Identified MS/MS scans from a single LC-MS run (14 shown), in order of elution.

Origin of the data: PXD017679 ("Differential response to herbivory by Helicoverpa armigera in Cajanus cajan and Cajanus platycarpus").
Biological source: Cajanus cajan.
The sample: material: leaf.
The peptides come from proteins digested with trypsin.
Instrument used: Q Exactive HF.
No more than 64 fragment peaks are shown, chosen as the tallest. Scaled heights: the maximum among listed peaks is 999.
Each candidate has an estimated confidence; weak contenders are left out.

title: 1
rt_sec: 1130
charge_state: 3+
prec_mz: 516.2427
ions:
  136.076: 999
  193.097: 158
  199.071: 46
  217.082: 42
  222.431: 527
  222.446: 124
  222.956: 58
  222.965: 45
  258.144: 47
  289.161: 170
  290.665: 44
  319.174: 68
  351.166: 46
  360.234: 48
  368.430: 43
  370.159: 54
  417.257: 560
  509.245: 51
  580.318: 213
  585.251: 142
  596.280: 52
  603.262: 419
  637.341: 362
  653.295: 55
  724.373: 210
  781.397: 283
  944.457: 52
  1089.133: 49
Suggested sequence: KEESEYGSGYGGRK
Probability correct: 0.99
Species: Cajanus cajan; Order taken from the database: K1-E2, E3-E5, G12-K14
Peak assignments: {"y3 +GRK": 360.23, "y4 +G": 417.26, "y5 +Y": 580.32, "y5 2+": 290.67, "y6 +G": 637.34, "y6 2+": 319.17, "y7 +S": 724.37, "y8 +G": 781.40, "y9 +Y": 944.46, "b2 +KE": 258.14, "b5 +ESE": 603.26, "b3-NH3": 370.16, "b5-H2O": 585.25, "int. ES-H2O": 199.07, "int. ES": 217.08, "imm. Y": 136.08}

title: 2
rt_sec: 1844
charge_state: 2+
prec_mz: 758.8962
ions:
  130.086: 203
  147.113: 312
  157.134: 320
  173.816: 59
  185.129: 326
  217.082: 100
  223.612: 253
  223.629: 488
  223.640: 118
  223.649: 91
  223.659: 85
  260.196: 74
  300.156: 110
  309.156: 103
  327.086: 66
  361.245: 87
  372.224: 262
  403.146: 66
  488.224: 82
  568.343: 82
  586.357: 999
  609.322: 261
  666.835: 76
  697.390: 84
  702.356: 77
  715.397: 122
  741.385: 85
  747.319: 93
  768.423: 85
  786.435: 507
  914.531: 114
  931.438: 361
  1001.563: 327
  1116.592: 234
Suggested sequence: LADTDSKAEPQTIK
Probability correct: 0.99
Species: Cajanus cajan; Order taken from the database: P10-Q11
Peak assignments: {"y1 +K": 147.11, "y2 +I": 260.20, "y3 +T": 361.25, "y5 +PQ": 586.36, "y6 +E": 715.40, "y7 +A": 786.44, "y8 +K": 914.53, "y9 +S": 1001.56, "y10 +D": 1116.59, "y11 2+ +T": 609.32, "y12 2+ +D": 666.84, "y13 2+ +A": 702.36, "b2 +LA": 185.13, "b3 +D": 300.16, "b9": 931.44, "y1-NH3": 130.09, "y5-H2O": 568.34, "y6-H2O": 697.39, "y7-H2O": 768.42, "a2": 157.13, "int. DT": 217.08, "int. ADTD": 403.15}

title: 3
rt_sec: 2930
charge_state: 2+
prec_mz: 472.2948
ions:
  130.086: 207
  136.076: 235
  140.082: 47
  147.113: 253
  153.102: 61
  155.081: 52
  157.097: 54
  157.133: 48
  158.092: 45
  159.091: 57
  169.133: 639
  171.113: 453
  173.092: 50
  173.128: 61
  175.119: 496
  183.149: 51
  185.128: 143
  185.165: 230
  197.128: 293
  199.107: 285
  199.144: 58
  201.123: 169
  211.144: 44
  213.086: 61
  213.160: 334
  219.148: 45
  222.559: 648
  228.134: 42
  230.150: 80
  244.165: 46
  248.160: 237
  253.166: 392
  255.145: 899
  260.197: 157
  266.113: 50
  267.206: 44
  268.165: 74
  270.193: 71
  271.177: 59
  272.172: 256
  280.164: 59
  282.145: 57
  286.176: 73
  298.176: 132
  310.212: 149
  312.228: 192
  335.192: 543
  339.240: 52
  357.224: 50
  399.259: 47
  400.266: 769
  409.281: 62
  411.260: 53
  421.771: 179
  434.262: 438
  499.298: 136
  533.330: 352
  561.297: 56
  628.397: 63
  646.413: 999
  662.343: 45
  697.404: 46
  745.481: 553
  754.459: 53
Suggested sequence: TPVLVVSTK
Probability correct: 0.99
Species: Cajanus cajan; Order taken from the database: none
Peak assignments: {"y1 +K": 147.11, "y2 +T": 248.16, "y3 +S": 335.19, "y4 +V": 434.26, "y5 +V": 533.33, "y6 +L": 646.41, "y7 +V": 745.48, "y8 2+ +P": 421.77, "b2 +TP": 199.11, "b3 +V": 298.18, "b4 +L": 411.26, "y1-NH3": 130.09, "y2-H2O": 230.15, "y6-H2O": 628.40, "b3-H2O": 280.16, "a2": 171.11, "int. VVS-H2O": 268.17, "int. VVS": 286.18, "int. PVL": 310.21, "int. VLV": 312.23, "int. LVVS": 399.26, "int. PVLV": 409.28}

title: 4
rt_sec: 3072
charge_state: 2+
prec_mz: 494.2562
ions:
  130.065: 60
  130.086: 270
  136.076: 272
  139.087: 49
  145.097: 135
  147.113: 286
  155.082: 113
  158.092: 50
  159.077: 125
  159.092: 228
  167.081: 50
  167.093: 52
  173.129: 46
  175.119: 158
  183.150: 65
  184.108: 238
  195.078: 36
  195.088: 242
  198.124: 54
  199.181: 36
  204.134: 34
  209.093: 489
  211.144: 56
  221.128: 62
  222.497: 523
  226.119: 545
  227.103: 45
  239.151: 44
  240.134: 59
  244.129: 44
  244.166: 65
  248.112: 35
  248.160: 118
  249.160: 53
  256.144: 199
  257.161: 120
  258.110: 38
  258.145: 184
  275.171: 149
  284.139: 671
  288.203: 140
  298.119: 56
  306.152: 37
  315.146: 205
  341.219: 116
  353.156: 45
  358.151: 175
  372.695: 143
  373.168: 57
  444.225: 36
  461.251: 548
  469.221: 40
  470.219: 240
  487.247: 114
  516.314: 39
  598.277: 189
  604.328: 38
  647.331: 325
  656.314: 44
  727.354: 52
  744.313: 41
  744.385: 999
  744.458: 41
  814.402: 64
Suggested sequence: DKPWWQK
Probability correct: 0.99
Species: Cajanus cajan; Order taken from the database: D1-K2
Peak assignments: {"y1 +K": 147.11, "y2 +Q": 275.17, "y3 +W": 461.25, "y4 +W": 647.33, "y5 +P": 744.39, "y5 2+": 372.70, "b2 +DK": 244.13, "y1-NH3": 130.09, "y2-H2O": 257.16, "y2-NH3": 258.15, "y3-NH3": 444.23, "y5-NH3": 727.35, "b2-H2O": 226.12, "b2-NH3": 227.10, "int. PWW": 470.22, "int. PWWQ": 598.28, "imm. W": 159.09}

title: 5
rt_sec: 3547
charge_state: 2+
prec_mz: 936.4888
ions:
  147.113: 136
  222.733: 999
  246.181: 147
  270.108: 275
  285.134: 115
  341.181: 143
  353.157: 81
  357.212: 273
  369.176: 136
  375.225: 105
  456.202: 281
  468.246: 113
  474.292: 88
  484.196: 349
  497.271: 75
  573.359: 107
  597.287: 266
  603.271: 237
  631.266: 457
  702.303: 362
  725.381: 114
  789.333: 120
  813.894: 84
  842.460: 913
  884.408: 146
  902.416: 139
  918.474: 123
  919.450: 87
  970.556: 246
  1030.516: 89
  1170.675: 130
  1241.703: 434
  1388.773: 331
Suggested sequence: MSQHFASLKPGDVVEVK
Probability correct: 0.99
Species: Cajanus cajan; Order taken from the database: M1-H4, P10-D12
Peak assignments: {"y1 +K": 147.11, "y2 +V": 246.18, "y3 +E": 375.23, "y4 +V": 474.29, "y5 +V": 573.36, "y8 +PGD": 842.46, "y9 +K": 970.56, "y11 +SL": 1170.68, "y12 +A": 1241.70, "y13 +F": 1388.77, "b4": 484.20, "b5 +F": 631.27, "b6 +A": 702.30, "b7 +S": 789.33, "b8 +L": 902.42, "b9 +K": 1030.52, "b15 2+": 813.89, "y3-H2O": 357.21, "b8-H2O": 884.41, "a4": 456.20, "a5": 603.27, "int. PGD": 270.11, "int. HF": 285.13, "int. SQH": 353.16, "int. PGDV": 369.18, "int. PGDVV": 468.25, "int. PGDVVE": 597.29}

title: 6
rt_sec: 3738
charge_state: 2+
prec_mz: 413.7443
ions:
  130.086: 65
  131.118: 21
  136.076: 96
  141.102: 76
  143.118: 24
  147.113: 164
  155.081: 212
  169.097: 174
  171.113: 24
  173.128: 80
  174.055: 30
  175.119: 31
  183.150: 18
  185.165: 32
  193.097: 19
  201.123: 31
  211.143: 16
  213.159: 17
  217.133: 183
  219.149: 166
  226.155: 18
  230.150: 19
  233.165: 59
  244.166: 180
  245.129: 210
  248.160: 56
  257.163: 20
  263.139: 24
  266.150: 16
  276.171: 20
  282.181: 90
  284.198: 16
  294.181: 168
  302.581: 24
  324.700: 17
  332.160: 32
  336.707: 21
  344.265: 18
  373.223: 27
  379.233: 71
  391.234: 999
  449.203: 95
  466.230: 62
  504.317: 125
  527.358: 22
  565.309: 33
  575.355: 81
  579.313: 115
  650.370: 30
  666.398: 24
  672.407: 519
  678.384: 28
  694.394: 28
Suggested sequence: GPPALPFK
Probability correct: 0.99
Species: Cajanus cajan; Order taken from the database: G1-P2
Peak assignments: {"y1 +K": 147.11, "y2 +F": 294.18, "y3 +P": 391.23, "y4 +L": 504.32, "y5 +A": 575.36, "y6 +P": 672.41, "y6 2+": 336.71, "b2 +GP": 155.08, "y1-NH3": 130.09, "y2-H2O": 276.17, "y3-H2O": 373.22, "int. PA-CO": 141.10, "int. PA": 169.10, "int. LP-CO": 183.15, "int. LP": 211.14, "int. PF-CO": 217.13, "int. PF": 245.13, "int. PPA": 266.15, "int. PAL": 282.18, "int. PPAL": 379.23}

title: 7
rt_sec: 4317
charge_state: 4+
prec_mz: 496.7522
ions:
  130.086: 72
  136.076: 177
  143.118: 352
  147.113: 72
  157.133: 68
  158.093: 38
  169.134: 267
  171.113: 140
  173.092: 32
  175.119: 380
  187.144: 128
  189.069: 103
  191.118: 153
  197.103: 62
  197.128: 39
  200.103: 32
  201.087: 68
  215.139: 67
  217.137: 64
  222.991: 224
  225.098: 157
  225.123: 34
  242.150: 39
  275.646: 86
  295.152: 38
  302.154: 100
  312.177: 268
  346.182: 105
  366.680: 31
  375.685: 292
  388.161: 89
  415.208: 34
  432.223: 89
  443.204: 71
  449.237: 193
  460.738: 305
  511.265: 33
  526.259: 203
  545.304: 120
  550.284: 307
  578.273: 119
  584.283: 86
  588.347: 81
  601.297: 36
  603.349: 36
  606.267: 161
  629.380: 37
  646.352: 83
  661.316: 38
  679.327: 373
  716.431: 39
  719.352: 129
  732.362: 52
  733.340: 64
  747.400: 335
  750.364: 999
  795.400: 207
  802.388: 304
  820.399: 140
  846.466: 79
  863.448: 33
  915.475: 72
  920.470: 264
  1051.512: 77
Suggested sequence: AFSHYLTLMGIAETHHR
Probability correct: 0.99
Species: Cajanus cajan; Order taken from the database: A1-H4
Peak assignments: {"y1 +R": 175.12, "y2 +H": 312.18, "y3 +H": 449.24, "y3 2+": 225.12, "y4 +T": 550.28, "y4 2+": 275.65, "y5 +E": 679.33, "y6 +A": 750.36, "y6 2+": 375.69, "y7 +I": 863.45, "y8 +G": 920.47, "y8 2+": 460.74, "y9 +M": 1051.51, "y9 2+": 526.26, "b4": 443.20, "b5 +Y": 606.27, "b6 +L": 719.35, "b7 +T": 820.40, "y1-NH3": 158.09, "y2-NH3": 295.15, "y5-H2O": 661.32, "y6-NH3": 733.34, "y6-H2O 2+": 366.68, "b7-H2O": 802.39, "b8-H2O": 915.48, "a2": 191.12, "a4": 415.21, "a5": 578.27, "int. GI-CO": 143.12, "int. GI": 171.11, "int. AE-CO": 173.09, "int. LT-CO": 187.14, "int. MG": 189.07, "int. SH-CO": 197.10, "int. LT-H2O": 197.13, "int. AE": 201.09, "int. LT": 215.14, "int. SH": 225.10, "int. GIA": 242.15, "int. LMG": 302.15, "int. TLM": 346.18, "int. SHY": 388.16, "imm. Y": 136.08}
Probably mixed in: ASSVAQVVTTLQER/3 at m/z 496.94, with y3 432.22, y4 545.30, y5 646.35, y6 747.40, y7 846.47

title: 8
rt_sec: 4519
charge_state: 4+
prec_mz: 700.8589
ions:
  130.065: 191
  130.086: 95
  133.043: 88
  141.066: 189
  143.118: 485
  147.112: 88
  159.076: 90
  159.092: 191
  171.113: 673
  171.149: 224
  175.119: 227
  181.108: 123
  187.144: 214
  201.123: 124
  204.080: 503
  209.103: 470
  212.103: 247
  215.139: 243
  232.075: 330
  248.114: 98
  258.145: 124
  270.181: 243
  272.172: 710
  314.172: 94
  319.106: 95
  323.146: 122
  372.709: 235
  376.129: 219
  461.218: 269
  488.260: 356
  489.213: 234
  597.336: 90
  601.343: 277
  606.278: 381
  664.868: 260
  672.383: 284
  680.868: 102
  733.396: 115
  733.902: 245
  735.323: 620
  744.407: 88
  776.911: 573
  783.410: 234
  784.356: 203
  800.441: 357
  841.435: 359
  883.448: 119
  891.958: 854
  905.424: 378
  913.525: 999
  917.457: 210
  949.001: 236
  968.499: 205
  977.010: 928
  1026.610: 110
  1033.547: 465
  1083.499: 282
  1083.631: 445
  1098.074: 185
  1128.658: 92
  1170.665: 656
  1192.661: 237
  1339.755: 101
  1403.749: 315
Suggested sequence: HAGGPWELGLTESHQTLIENGLRER
Probability correct: 0.99
Species: Cajanus cajan; Order taken from the database: H1-A2, P5-W6, Q15-E19, N20-E24
Peak assignments: {"y1 +R": 175.12, "y6": 744.41, "y6 2+": 372.71, "y11 2+": 664.87, "y12 2+ +H": 733.40, "y13 2+ +S": 776.91, "y14 2+ +E": 841.44, "y15 2+ +T": 891.96, "y17 2+ +GL": 977.01, "y18 2+ +L": 1033.55, "y19 2+ +E": 1098.07, "b2 +HA": 209.10, "b4 +GG": 323.15, "b6 +PW": 606.28, "b7 +E": 735.32, "b9 +LG": 905.42, "y15-NH3 2+": 883.45, "y17-NH3 2+": 968.50, "b3-H2O": 248.11, "a2": 181.11, "int. GGP": 212.10, "imm. W": 159.09}

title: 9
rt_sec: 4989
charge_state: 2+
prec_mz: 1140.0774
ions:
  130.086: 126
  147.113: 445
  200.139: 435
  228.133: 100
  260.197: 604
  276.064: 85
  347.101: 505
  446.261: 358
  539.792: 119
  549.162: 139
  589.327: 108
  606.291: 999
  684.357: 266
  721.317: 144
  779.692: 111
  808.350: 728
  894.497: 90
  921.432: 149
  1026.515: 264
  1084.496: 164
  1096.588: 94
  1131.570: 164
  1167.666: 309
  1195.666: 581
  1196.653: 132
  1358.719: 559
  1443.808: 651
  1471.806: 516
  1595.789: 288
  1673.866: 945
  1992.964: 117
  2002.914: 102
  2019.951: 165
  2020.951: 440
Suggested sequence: NIWNRPLTTVYISDC[Carbamidomethyl]GELK
Probability correct: 0.99
Species: Cajanus cajan; Order taken from the database: N1-I2, W3-R5, P6-L7, G16-E17
Peak assignments: {"y1 +K": 147.11, "y2 +L": 260.20, "y4 +GE": 446.26, "y5 +C[Carbamidomethyl]": 606.29, "y6 +D": 721.32, "y7 +S": 808.35, "y8 +I": 921.43, "y9 +Y": 1084.50, "y14": 1595.79, "y17 2+ +WNR": 1026.52, "b2 +NI": 228.13, "b5 +WNR": 684.36, "b7 +PL": 894.50, "b9 +TT": 1096.59, "b10 +V": 1195.67, "b11 +Y": 1358.72, "b12 +I": 1471.81, "b14 +SD": 1673.87, "b17 +C[Carbamidomethyl]GE": 2019.95, "y1-NH3": 130.09, "b9-H2O 2+": 539.79, "b10-H2O 2+": 589.33, "b17-NH3": 2002.91, "a2": 200.14, "a10": 1167.67, "a12": 1443.81, "prec-NH3 2+": 1131.57, "int. DC[Carbamidomethyl]": 276.06, "int. C[Carbamidomethyl]GE": 347.10}

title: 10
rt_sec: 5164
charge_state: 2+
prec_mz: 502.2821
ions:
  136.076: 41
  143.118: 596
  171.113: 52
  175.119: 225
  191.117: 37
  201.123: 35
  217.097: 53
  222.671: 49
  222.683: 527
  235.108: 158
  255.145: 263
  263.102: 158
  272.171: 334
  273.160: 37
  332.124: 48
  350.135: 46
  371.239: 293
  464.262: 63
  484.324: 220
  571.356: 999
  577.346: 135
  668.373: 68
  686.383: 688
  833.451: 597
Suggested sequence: GLFDSIVPR
Probability correct: 0.99
Order taken from the database: G1-L2
Peak assignments: {"y1 +R": 175.12, "y2 +P": 272.17, "y3 +V": 371.24, "y4 +I": 484.32, "y5 +S": 571.36, "y6 +D": 686.38, "y7 +F": 833.45, "b2 +GL": 171.11, "y2-NH3": 255.15, "y6-H2O": 668.37, "a2": 143.12, "int. SI": 201.12, "int. FD-CO": 235.11, "int. FD": 263.10, "int. FDS-H2O": 332.12, "int. FDS": 350.14}

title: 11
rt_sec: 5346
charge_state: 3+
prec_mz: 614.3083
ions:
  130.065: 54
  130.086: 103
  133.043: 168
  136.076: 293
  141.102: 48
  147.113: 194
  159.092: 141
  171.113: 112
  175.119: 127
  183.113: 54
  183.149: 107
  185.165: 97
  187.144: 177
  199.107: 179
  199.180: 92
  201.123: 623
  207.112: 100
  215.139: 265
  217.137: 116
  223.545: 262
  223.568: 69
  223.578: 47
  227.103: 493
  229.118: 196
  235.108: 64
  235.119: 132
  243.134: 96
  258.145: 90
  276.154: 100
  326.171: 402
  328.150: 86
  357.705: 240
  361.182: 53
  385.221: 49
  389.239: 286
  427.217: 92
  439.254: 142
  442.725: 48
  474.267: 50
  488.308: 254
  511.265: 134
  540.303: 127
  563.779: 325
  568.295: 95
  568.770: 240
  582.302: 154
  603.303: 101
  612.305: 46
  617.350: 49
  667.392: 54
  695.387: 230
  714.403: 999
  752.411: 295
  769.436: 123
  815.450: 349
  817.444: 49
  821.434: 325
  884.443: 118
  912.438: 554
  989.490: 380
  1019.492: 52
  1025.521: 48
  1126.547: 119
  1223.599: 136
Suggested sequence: DLELFPHGDLTEIGER
Probability correct: 0.95
Alternatives: DIELFPHGDLTEIGER (0.05)
Mass alone cannot separate the I and L versions.
Order taken from the database: D1-L2, E3-F5, G8-D9, L10-E12, G14-E15
Peak assignments for the first candidate: {"y1 +R": 175.12, "y3 +GE": 361.18, "y4 +I": 474.27, "y7 +LTE": 817.44, "y9 +GD": 989.49, "y10 +H": 1126.55, "y10 2+": 563.78, "y11 +P": 1223.60, "y11 2+": 612.31, "b2 +DL": 229.12, "a2": 201.12}

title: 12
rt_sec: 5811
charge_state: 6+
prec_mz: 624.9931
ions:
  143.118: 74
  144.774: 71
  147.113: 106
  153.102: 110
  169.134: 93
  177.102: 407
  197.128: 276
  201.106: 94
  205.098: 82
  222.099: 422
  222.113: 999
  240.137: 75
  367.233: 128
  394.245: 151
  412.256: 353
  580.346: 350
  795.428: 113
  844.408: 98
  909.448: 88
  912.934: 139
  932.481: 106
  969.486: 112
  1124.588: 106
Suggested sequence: QLGLPAIGFSPMANTPVLLHDHNEFLHKDEYLK
Probability correct: 0.90
Species: Cajanus cajan; Order taken from the database: Q1-L4, P5-A6, I7-L18, D21-L26, K28-L32
Peak assignments: {"y1 +K": 147.11, "y6": 795.43, "y7 +H": 932.48, "y13 2+": 844.41, "y14 2+ +H": 912.93, "y15 2+ +L": 969.49, "b4": 412.26, "b6 +PA": 580.35, "b4-H2O": 394.25}

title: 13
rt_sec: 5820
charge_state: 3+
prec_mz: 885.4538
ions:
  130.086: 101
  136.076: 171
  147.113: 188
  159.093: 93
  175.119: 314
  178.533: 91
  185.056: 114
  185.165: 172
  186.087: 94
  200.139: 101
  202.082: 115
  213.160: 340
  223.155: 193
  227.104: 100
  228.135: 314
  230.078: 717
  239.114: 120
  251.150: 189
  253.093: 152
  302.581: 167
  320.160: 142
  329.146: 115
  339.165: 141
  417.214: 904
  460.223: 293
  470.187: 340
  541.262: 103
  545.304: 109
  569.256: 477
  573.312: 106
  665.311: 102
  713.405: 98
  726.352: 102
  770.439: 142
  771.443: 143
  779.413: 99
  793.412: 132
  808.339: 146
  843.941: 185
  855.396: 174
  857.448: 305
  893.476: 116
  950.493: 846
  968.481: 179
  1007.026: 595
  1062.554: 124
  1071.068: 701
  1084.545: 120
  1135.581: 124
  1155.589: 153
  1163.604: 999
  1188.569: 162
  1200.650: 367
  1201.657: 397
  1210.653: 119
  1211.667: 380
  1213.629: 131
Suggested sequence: DNVGQQINVTC[Carbamidomethyl]EVQQLLGNNRVR
Probability correct: 0.90
Species: Cajanus cajan; Order taken from the database: D1-N2, G4-Q5, E12-V22
Peak assignments: {"y1 +R": 175.12, "y12 2+": 713.41, "y13 2+ +C[Carbamidomethyl]": 793.41, "y14 2+ +T": 843.94, "y15 2+ +V": 893.48, "y16 2+ +N": 950.49, "y17 2+ +I": 1007.03, "y18 2+ +Q": 1071.07, "y20 2+ +GQ": 1163.60, "b2 +DN": 230.08, "b3 +V": 329.15, "b9": 968.48, "y18-NH3 2+": 1062.55, "a2": 202.08}

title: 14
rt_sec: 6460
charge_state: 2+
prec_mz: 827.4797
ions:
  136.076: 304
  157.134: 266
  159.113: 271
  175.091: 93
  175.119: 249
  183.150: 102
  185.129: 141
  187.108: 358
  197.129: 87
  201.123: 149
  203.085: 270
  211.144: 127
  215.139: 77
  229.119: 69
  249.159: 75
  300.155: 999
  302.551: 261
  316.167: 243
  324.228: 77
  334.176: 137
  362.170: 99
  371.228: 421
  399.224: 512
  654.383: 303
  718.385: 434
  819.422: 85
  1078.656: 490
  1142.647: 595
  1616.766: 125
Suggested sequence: AIDVIPLLTPVVM[Oxidation]EK
Probability correct: 0.90
Order taken from the database: A1-I2, P6-L8, P10-K15
Peak assignments: {"y6": 718.39, "y7 +T": 819.42, "y10 +PLL": 1142.65, "b2 +AI": 185.13, "b3 +D": 300.16, "b4 +V": 399.22, "y6-CH4SO": 654.38, "y10-CH4SO": 1078.66, "a2": 157.13, "a4": 371.23, "int. IP-CO": 183.15, "int. PV": 197.13, "int. ID-CO": 201.12, "int. IP": 211.14, "int. LT": 215.14, "int. ID": 229.12, "int. IPL": 324.23}